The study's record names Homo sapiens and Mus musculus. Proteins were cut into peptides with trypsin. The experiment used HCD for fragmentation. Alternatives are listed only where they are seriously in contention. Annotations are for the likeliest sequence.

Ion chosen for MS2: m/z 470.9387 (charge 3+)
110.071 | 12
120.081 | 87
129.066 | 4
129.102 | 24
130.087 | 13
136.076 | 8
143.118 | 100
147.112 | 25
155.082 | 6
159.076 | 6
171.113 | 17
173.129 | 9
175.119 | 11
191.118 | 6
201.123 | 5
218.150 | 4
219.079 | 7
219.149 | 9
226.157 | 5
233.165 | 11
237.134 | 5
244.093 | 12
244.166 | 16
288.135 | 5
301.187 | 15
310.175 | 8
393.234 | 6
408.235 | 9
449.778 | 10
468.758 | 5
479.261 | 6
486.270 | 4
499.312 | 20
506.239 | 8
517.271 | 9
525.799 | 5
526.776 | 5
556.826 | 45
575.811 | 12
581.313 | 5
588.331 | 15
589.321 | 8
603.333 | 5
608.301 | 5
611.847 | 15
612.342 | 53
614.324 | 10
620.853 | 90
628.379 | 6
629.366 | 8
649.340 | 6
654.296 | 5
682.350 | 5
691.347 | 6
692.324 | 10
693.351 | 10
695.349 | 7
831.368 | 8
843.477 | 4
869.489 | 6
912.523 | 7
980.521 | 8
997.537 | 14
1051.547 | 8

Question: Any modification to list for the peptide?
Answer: No modifications to list.

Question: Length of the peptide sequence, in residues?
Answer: Its length is 13 residues.

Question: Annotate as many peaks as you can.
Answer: y1 = 147.11, y2 = 244.17, y3 = 301.19, y6 = 629.37, y7^2+ = 393.23, y8^2+ = 449.78, y9^2+ = 499.31, y10^2+ = 556.83, y11^2+ = 620.85, b2 = 171.11, b9 = 997.54, y1-18 = 129.10, y1-17 = 130.09, y2-18 = 226.16, y6-17 = 612.34, y11-18^2+ = 611.85, b9-17 = 980.52, b11-17^2+ = 575.81, a2 = 143.12, internal GP = 155.08, internal QD = 244.09

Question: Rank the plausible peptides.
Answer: {"GLQDVLRTNLGPK": "almost certain"}

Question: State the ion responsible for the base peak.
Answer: The ion a2 gives the peak at m/z 143.118; it corresponds to the first 2 residues (GL), charge 1+, minus CO.